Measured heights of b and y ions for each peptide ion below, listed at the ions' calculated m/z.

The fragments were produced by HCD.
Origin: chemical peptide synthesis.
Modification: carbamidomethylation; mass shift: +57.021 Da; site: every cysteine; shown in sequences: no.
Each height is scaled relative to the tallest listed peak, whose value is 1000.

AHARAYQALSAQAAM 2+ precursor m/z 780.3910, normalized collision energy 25
m_z=670.342, y=1000, ann=b6
m_z=670.347, y=1000, ann=b13++
m_z=634.828, y=569, ann=b12++
m_z=705.865, y=282, ann=b14++
m_z=982.522, y=238, ann=b9
m_z=1140.591, y=193, ann=b11
m_z=535.281, y=190, ann=b10++
m_z=491.764, y=186, ann=b9++
m_z=1069.554, y=89, ann=b10
m_z=798.401, y=85, ann=b7
m_z=570.799, y=78, ann=b11++
m_z=435.222, y=77, ann=b8++
m_z=869.438, y=65, ann=b8
m_z=209.103, y=59, ann=b2
m_z=150.058, y=50, ann=y1
m_z=420.191, y=44, ann=y4
m_z=578.260, y=30, ann=y6
m_z=221.095, y=26, ann=y2

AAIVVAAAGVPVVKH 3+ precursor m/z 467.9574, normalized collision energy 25
m_z=524.319, y=1000, ann=y11++
m_z=290.184, y=889, ann=y5++
m_z=573.853, y=763, ann=y12++
m_z=256.166, y=723, ann=b3
m_z=143.081, y=546, ann=b2
m_z=474.785, y=532, ann=y10++
m_z=579.361, y=444, ann=y5
m_z=630.395, y=399, ann=y13++
m_z=156.077, y=287, ann=y1
m_z=355.234, y=264, ann=b4
m_z=439.266, y=233, ann=y9++
m_z=735.451, y=132, ann=y7
m_z=284.172, y=110, ann=y2
m_z=525.340, y=104, ann=b6
m_z=403.748, y=104, ann=y8++
m_z=806.488, y=91, ann=y8
m_z=454.302, y=81, ann=b5
m_z=665.914, y=73, ann=y14++
m_z=383.240, y=52, ann=y3
m_z=724.435, y=46, ann=b9
m_z=368.229, y=40, ann=y7++
m_z=877.525, y=33, ann=y9
m_z=596.377, y=23, ann=b7
m_z=678.430, y=22, ann=y6
m_z=339.719, y=18, ann=y6++
m_z=482.309, y=15, ann=y4
m_z=667.414, y=11, ann=b8
m_z=823.504, y=3, ann=b10

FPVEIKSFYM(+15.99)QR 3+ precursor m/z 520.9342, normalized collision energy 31
m_z=658.837, y=1000, ann=y10++
m_z=847.377, y=934, ann=y6
m_z=609.303, y=589, ann=y9++
m_z=707.363, y=506, ann=y11++
m_z=544.781, y=437, ann=y8++
m_z=488.239, y=352, ann=y7++
m_z=613.276, y=340, ann=y4
m_z=760.345, y=333, ann=y5
m_z=975.472, y=287, ann=y7
m_z=245.128, y=261, ann=b2
m_z=175.119, y=253, ann=y1
m_z=450.213, y=213, ann=y3
m_z=473.239, y=93, ann=b4
m_z=1088.556, y=82, ann=y8
m_z=307.142, y=40, ann=y4++
m_z=1217.598, y=37, ann=y9
m_z=344.197, y=31, ann=b3
m_z=303.178, y=30, ann=y2
m_z=586.324, y=30, ann=b5

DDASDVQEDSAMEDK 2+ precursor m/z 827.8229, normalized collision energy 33
m_z=231.061, y=1000, ann=b2
m_z=1052.420, y=660, ann=y9
m_z=302.098, y=658, ann=b3
m_z=924.362, y=656, ann=y8
m_z=680.292, y=411, ann=y6
m_z=795.319, y=394, ann=y7
m_z=262.140, y=342, ann=y2
m_z=522.223, y=341, ann=y4
m_z=1151.489, y=312, ann=y10
m_z=1266.515, y=297, ann=y11
m_z=504.157, y=282, ann=b5
m_z=391.182, y=224, ann=y3
m_z=389.130, y=202, ann=b4
m_z=1353.547, y=197, ann=y12
m_z=593.260, y=193, ann=y5
m_z=603.226, y=106, ann=b6
m_z=147.113, y=88, ann=y1
m_z=860.327, y=26, ann=b8
m_z=1424.585, y=23, ann=y13

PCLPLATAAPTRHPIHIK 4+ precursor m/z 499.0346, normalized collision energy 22
m_z=549.830, y=1000, ann=y9++
m_z=620.867, y=659, ann=y11++
m_z=671.391, y=643, ann=y12++
m_z=447.930, y=604, ann=y12+++
m_z=585.349, y=490, ann=y10++
m_z=581.312, y=416, ann=b5
m_z=652.349, y=363, ann=b6
m_z=706.910, y=318, ann=y13++
m_z=468.228, y=239, ann=b4
m_z=471.609, y=192, ann=y13+++
m_z=304.200, y=148, ann=y5++
m_z=371.175, y=148, ann=b3
m_z=414.247, y=115, ann=y11+++
m_z=366.889, y=89, ann=y9+++
m_z=579.349, y=88, ann=y16+++
m_z=258.091, y=81, ann=b2
m_z=578.647, y=79, ann=b16+++
m_z=693.869, y=68, ann=b13++
m_z=616.342, y=63, ann=b17+++
m_z=147.113, y=63, ann=y1
m_z=753.396, y=59, ann=b7
m_z=390.568, y=57, ann=y10+++
m_z=541.654, y=42, ann=y15+++
m_z=824.433, y=35, ann=b8
m_z=397.256, y=34, ann=y3
m_z=260.197, y=25, ann=y2

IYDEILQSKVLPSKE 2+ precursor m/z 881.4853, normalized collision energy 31
m_z=460.240, y=1000, ann=y4
m_z=521.224, y=437, ann=b4
m_z=1128.662, y=222, ann=y10
m_z=276.155, y=221, ann=y2
m_z=392.182, y=206, ann=b3
m_z=573.324, y=201, ann=y5
m_z=634.308, y=192, ann=b5
m_z=1302.730, y=172, ann=b11
m_z=277.155, y=161, ann=b2
m_z=887.520, y=157, ann=y8
m_z=1015.578, y=130, ann=y9
m_z=1189.646, y=119, ann=b10
m_z=363.187, y=113, ann=y3
m_z=743.911, y=70, ann=b13++
m_z=1486.815, y=66, ann=b13
m_z=747.392, y=64, ann=b6
m_z=743.412, y=63, ann=y13++
m_z=1485.816, y=58, ann=y13
m_z=1241.746, y=56, ann=y11
m_z=800.488, y=53, ann=y7
m_z=672.393, y=47, ann=y6
m_z=824.943, y=45, ann=y14++
m_z=875.451, y=42, ann=b7
m_z=685.898, y=29, ann=y12++
m_z=1370.789, y=25, ann=y12
m_z=962.483, y=25, ann=b8
m_z=1090.578, y=22, ann=b9
m_z=564.835, y=22, ann=y10++
m_z=621.377, y=15, ann=y11++
m_z=148.060, y=12, ann=y1
m_z=1648.879, y=7, ann=y14
m_z=1399.783, y=5, ann=b12
m_z=508.293, y=4, ann=y9++

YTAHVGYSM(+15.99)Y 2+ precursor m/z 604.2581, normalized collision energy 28
m_z=513.721, y=1000, ann=b9++
m_z=440.203, y=953, ann=b8++
m_z=879.400, y=443, ann=b8
m_z=182.081, y=441, ann=y1
m_z=792.367, y=324, ann=b7
m_z=1026.435, y=263, ann=b9
m_z=329.117, y=210, ann=y2
m_z=265.118, y=192, ann=b2
m_z=522.726, y=188, ann=y9++
m_z=473.214, y=183, ann=b4
m_z=629.304, y=146, ann=b6
m_z=1044.446, y=111, ann=y9
m_z=943.398, y=109, ann=y8
m_z=416.149, y=103, ann=y3

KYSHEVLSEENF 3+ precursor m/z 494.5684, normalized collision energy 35
m_z=166.086, y=1000, ann=y1
m_z=744.367, y=143, ann=b6
m_z=372.687, y=137, ann=b6++
m_z=472.745, y=127, ann=b8++
m_z=429.229, y=121, ann=b7++
m_z=645.299, y=98, ann=b5
m_z=323.153, y=92, ann=b5++
m_z=857.452, y=91, ann=b7
m_z=537.267, y=72, ann=b9++
m_z=280.129, y=54, ann=y2
m_z=516.257, y=38, ann=b4
m_z=944.484, y=37, ann=b8
m_z=1073.526, y=34, ann=b9
m_z=601.788, y=28, ann=b10++
m_z=1202.569, y=13, ann=b10
m_z=292.166, y=9, ann=b2

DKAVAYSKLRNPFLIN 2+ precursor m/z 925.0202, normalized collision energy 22
m_z=858.993, y=1000, ann=b15++
m_z=802.451, y=449, ann=b14++
m_z=867.507, y=134, ann=y15++
m_z=745.909, y=110, ann=b13++
m_z=603.350, y=66, ann=y5
m_z=873.494, y=51, ann=y7
m_z=485.272, y=49, ann=b5
m_z=1246.690, y=47, ann=b11
m_z=414.235, y=43, ann=b4
m_z=803.459, y=40, ann=y14++
m_z=986.578, y=37, ann=y8
m_z=648.335, y=35, ann=b6
m_z=976.546, y=35, ann=b9
m_z=767.941, y=32, ann=y13++
m_z=1132.647, y=31, ann=b10
m_z=718.406, y=31, ann=y12++
m_z=863.462, y=29, ann=b8
m_z=1364.769, y=27, ann=y11
m_z=246.145, y=25, ann=y2
m_z=717.393, y=23, ann=y6
m_z=315.166, y=16, ann=b3
m_z=1435.806, y=15, ann=y12
m_z=735.367, y=15, ann=b7
m_z=1201.705, y=15, ann=y10
m_z=244.129, y=13, ann=b2

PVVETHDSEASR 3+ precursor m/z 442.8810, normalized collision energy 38
m_z=664.290, y=1000, ann=y6
m_z=549.263, y=755, ann=y5
m_z=401.178, y=633, ann=y7++
m_z=801.349, y=336, ann=y7
m_z=902.396, y=279, ann=y8
m_z=451.702, y=275, ann=y8++
m_z=197.128, y=268, ann=b2
m_z=333.188, y=232, ann=y3
m_z=175.119, y=231, ann=y1
m_z=1031.439, y=210, ann=y9
m_z=565.757, y=127, ann=y10++
m_z=462.231, y=114, ann=y4
m_z=516.223, y=61, ann=y9++
m_z=262.151, y=54, ann=y2
m_z=296.197, y=50, ann=b3
m_z=425.239, y=47, ann=b4
m_z=615.291, y=35, ann=y11++
m_z=526.287, y=34, ann=b5

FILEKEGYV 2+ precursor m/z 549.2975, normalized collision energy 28
m_z=837.435, y=1000, ann=y7
m_z=261.160, y=319, ann=b2
m_z=724.351, y=232, ann=y6
m_z=595.309, y=163, ann=y5
m_z=950.519, y=70, ann=y8
m_z=118.086, y=66, ann=y1
m_z=419.221, y=43, ann=y7++
m_z=980.509, y=36, ann=b8
m_z=817.445, y=25, ann=b7
m_z=374.244, y=23, ann=b3
m_z=281.150, y=18, ann=y2
m_z=475.763, y=14, ann=y8++
m_z=467.214, y=14, ann=y4
m_z=503.286, y=11, ann=b4
m_z=760.424, y=8, ann=b6
m_z=490.758, y=5, ann=b8++

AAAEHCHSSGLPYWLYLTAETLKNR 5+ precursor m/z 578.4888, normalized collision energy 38
m_z=466.762, y=1000, ann=y8++
m_z=932.516, y=879, ann=y8
m_z=561.243, y=815, ann=b11++
m_z=504.701, y=780, ann=b10++
m_z=175.119, y=639, ann=y1
m_z=831.468, y=614, ann=y7
m_z=1121.479, y=534, ann=b11
m_z=760.431, y=524, ann=y6
m_z=523.304, y=515, ann=y9++
m_z=631.389, y=411, ann=y5
m_z=604.835, y=354, ann=y10++
m_z=417.257, y=312, ann=y3
m_z=609.770, y=293, ann=b12++
m_z=416.238, y=291, ann=y7++
m_z=691.301, y=271, ann=b13++
m_z=530.341, y=244, ann=y4
m_z=1008.395, y=209, ann=b10
m_z=1045.600, y=166, ann=y9
m_z=143.081, y=127, ann=b2
m_z=254.149, y=118, ann=y6+++
m_z=289.162, y=113, ann=y2
m_z=777.310, y=108, ann=b7
m_z=661.377, y=101, ann=y11++
m_z=480.220, y=94, ann=b5
m_z=432.674, y=85, ann=b8++

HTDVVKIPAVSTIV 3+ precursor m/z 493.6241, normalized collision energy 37
m_z=118.086, y=1000, ann=y1
m_z=481.277, y=804, ann=b9++
m_z=552.278, y=727, ann=b5
m_z=239.114, y=495, ann=b2
m_z=453.209, y=452, ann=b4
m_z=397.232, y=243, ann=b7++
m_z=680.373, y=236, ann=b6
m_z=354.141, y=219, ann=b3
m_z=793.457, y=199, ann=b7
m_z=231.170, y=191, ann=y2
m_z=530.811, y=120, ann=b10++
m_z=445.758, y=76, ann=b8++
m_z=574.327, y=43, ann=b11++